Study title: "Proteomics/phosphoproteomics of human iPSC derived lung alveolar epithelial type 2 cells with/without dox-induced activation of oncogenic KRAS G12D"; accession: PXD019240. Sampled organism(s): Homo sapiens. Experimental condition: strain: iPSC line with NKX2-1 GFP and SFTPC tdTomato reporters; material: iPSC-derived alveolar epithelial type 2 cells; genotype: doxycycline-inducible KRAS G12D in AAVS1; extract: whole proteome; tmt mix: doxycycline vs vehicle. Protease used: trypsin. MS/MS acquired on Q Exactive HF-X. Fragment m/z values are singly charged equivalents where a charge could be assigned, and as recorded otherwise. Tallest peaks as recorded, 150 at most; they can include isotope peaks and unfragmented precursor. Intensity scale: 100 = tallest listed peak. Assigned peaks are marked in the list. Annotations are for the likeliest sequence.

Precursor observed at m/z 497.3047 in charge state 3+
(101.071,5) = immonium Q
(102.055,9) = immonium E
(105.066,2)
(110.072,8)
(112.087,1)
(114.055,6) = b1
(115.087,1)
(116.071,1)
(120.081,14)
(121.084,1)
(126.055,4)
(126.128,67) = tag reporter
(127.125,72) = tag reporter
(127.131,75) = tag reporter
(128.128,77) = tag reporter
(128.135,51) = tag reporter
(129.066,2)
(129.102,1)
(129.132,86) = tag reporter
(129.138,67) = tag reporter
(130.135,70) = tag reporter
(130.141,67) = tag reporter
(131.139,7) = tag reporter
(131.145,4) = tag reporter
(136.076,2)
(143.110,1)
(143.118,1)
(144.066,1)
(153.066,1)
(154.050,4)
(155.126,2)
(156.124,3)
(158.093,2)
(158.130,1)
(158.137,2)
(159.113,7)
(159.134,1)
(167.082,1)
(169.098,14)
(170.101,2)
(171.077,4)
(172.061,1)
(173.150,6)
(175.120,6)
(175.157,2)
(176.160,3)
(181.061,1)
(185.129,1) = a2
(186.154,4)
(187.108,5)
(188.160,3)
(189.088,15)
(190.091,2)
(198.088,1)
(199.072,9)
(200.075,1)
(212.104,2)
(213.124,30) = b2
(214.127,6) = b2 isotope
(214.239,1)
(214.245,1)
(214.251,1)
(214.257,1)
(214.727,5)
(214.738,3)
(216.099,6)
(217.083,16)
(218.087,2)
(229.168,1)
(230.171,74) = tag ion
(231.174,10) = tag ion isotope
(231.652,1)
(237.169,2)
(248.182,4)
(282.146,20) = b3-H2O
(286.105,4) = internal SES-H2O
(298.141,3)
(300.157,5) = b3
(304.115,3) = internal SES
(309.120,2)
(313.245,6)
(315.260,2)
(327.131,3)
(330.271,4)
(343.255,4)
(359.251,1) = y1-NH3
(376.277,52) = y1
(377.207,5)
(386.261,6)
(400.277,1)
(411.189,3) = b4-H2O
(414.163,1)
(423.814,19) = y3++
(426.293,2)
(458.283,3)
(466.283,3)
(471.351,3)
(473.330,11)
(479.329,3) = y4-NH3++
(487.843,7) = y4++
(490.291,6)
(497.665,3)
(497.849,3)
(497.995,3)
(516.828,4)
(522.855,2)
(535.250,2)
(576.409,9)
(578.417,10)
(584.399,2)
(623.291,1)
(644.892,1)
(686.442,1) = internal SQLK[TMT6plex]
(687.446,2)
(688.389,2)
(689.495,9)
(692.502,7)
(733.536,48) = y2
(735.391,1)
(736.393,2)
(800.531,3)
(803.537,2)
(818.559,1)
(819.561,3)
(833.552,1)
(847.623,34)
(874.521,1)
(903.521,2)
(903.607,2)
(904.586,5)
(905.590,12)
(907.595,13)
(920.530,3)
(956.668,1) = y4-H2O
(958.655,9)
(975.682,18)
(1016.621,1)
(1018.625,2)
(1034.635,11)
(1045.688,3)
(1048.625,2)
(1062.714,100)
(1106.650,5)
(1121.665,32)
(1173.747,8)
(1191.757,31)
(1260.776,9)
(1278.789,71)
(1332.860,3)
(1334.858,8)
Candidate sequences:
1. [Acetyl]-AVSESQLK[TMT6plex]K[TMT6plex] (confidence 0.99)
Modifications: acetylation on the N-terminus, a TMT 6/10/11-plex tag on K8 and a TMT 6/10/11-plex tag on K9
Elemental formula: C60[13C]8H118N14[15N]2O20
Calculated monoisotopic mass: 1488.8917 Da
Matched intensity: 57%
Cleavages seen: 7 of 8
From protein: Tumor susceptibility gene 101 protein (TSG101, Q99816)
Protein positions: 2-10
Measured neutral mass: 1488.892 Da